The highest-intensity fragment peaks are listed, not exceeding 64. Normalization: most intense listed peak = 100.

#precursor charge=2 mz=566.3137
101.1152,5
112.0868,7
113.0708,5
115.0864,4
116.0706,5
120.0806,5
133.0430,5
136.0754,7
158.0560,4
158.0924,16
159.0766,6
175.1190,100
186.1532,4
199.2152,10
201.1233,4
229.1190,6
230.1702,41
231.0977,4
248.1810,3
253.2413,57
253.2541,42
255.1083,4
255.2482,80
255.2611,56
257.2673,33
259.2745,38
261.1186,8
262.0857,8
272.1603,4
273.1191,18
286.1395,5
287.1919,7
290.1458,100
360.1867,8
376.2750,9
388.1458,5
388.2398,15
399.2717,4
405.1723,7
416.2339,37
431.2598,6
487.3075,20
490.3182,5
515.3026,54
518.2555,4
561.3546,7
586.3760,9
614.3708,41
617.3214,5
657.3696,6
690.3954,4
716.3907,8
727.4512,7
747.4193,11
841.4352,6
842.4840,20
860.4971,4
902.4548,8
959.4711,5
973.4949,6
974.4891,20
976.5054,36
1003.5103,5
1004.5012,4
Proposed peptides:
- (+229.16)-GEVVIDDR - 99%
Molecular formula: C45[13C]4H83N12[15N]O17 | Intensity explained: 49% | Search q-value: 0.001 | Source protein: Prolyl-tRNA synthetase (MGAL_10B062011, A0A8B6EXV2) | Neutral mass: 1130.613 Da | Order taken from the database: none
Assigned peaks: 112.0868 R-NH3 immonium | 158.0924 y(1)-NH3 | 175.1190 y(1) | 201.1233 internal EV-CO | 229.1190 internal EV | 230.1702 intact tag | 273.1191 y(2)-NH3 | 287.1919 b(1) | 290.1458 y(2) | 388.1458 y(3)-NH3 | 388.2398 a(2) | 405.1723 y(3) | 416.2339 b(2) | 487.3075 a(3) | 515.3026 b(3) | 518.2555 y(4) | 586.3760 a(4) | 614.3708 b(4) | 617.3214 y(5) | 716.3907 y(6) | 727.4512 b(5) | 842.4840 b(6)

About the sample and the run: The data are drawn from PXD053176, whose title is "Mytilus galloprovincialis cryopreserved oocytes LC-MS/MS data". The sample derives from Mytilus galloprovincialis. Recorded for this sample: material: oocytes; multiplexed conditions: seawater control, DMSO 1.5 M, ethylene glycol 1.5 M, each cryoprotectant with flash freezing or monitored slow freezing; fraction: 1. Digestion: trypsin. Tandem mass spectra were obtained on LTQ Orbitrap Elite.